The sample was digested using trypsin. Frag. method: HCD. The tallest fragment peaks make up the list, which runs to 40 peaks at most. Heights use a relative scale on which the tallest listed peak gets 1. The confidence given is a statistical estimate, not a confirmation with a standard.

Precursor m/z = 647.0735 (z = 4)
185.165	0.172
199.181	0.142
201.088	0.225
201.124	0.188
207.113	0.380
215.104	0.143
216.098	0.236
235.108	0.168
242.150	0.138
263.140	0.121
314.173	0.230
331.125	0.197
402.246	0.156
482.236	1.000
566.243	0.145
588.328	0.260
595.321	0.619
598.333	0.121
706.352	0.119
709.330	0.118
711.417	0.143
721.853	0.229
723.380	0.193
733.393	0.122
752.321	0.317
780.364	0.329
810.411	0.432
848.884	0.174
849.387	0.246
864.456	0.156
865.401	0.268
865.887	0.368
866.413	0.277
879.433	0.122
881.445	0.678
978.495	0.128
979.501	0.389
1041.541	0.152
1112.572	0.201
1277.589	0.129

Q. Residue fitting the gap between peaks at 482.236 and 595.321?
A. The gap is 113.085, which matches leucine or isoleucine (L/I), residue mass 113.084.

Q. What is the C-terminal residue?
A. It is arginine (R).

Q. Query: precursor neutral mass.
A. 2584.265 Da. Working: subtract the proton mass 1.00728 from the m/z, then multiply by 4.

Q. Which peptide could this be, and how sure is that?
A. AYLLHIDSQATNDYVASQIGSYR, confident

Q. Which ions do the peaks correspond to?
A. 207.113: a2, 216.098: internal SQ, 235.108: b2, 242.150: internal QI, 263.140: internal YV, 331.125: internal DSQ, 482.236: y4, 595.321: y5, 598.333: b5, 706.352: y6-NH3, 711.417: b6, 721.853: b13++, 723.380: y6, 810.411: y7, 879.433: b16-H2O++, 881.445: y8, 1041.541: b9, 1112.572: b10

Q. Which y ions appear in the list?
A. y4, y5, y6, y7 and y8.

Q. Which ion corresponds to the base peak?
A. The peak at m/z 482.236 is y4: the last 4 residues (GSYR), charge 1+.

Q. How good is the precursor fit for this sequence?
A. By calculation the m/z is 647.0712, which means an error of +3.5 ppm.